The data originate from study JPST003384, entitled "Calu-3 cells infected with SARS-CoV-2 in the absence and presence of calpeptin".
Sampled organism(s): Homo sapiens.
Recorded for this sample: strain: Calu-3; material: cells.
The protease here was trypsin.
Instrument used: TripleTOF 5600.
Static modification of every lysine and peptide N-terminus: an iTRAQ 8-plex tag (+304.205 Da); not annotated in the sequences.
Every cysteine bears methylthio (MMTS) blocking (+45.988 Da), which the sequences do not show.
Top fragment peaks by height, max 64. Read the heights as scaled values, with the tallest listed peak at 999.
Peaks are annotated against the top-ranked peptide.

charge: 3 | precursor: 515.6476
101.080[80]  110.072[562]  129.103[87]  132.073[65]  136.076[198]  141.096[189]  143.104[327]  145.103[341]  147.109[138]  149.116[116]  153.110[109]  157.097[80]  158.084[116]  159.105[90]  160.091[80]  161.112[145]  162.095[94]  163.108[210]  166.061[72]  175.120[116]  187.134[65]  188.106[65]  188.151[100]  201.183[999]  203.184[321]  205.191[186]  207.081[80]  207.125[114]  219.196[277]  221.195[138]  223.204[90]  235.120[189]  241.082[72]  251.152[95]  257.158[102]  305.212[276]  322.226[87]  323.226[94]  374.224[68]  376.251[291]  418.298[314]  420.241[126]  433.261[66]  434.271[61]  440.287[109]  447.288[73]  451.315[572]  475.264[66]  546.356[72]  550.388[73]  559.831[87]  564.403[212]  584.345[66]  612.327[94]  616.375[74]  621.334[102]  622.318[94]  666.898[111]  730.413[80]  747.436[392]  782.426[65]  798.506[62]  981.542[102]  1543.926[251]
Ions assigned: {"451.32": "y1 +K", "564.40": "y2 +L", "798.51": "y4 +PH", "418.30": "b1 +L", "546.36": "b2 +Q", "747.44": "b4 +SN", "981.54": "b6 +PH", "730.41": "b4-NH3", "110.07": "imm H", "305.21": "whole tag"}
Leading candidate: LQSNPHLK (confidence 98%)
Precursor mass error: -5.6 ppm | Share of listed intensity explained: 26% | Cleavages seen: 5 of 7 | From protein: Aminoacylase-1 (ACY1, Q03154) | Protein positions: 237-244 | Organism: Homo sapiens | Neutral mass: 1543.921 Da